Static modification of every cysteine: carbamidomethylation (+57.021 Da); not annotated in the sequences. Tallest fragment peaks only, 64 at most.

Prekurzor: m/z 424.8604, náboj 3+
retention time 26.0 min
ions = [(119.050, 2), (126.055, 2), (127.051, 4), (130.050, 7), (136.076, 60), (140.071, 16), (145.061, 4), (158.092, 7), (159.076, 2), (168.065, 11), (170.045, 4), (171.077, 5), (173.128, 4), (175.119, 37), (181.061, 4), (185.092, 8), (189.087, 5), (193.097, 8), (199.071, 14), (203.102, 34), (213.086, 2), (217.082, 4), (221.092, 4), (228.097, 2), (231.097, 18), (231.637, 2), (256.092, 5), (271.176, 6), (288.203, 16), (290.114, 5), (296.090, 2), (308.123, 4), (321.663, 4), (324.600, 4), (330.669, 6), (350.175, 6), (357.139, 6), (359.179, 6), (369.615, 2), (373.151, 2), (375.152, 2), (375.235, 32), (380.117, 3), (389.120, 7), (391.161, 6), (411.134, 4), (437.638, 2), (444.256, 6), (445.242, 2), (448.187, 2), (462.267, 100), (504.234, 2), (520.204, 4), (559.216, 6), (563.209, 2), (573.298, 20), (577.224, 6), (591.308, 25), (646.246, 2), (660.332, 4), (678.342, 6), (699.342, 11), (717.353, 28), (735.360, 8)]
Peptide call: TESGYGSESSLR [99%]
Theoretical neutral mass: 1271.5630 Da; Precursor mass error: -2.8 ppm; Matched intensity: 78%; Bonds covered: 9 of 11
Peak labels: 175.119 is y1, 288.203 is y2, 375.235 is y3, 462.267 is y4, 231.637 is y4(2+), 591.308 is y5, 678.342 is y6, 735.360 is y7, 231.097 is b2, 375.152 is b4, 158.092 is y1-NH3, 271.176 is y2-NH3, 444.256 is y4-H2O, 445.242 is y4-NH3, 573.298 is y5-H2O, 660.332 is y6-H2O, 330.669 is y6-H2O(2+), 717.353 is y7-H2O, 359.179 is y7-H2O(2+), 213.086 is b2-H2O, 357.139 is b4-H2O, 520.204 is b5-H2O, 577.224 is b6-H2O, 203.102 is a2, 127.051 is SG-H2O internal, 145.061 is SG internal, 189.087 is ES-CO internal, 193.097 is GY-CO internal, 199.071 is ES-H2O internal, 217.082 is ES internal, 221.092 is GY internal, 290.114 is SGY-H2O internal, 308.123 is SGY internal, 136.076 is Imm-Y

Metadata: The specimen is from Homo sapiens. The proteins were cleaved with trypsin. Frag. method: HCD.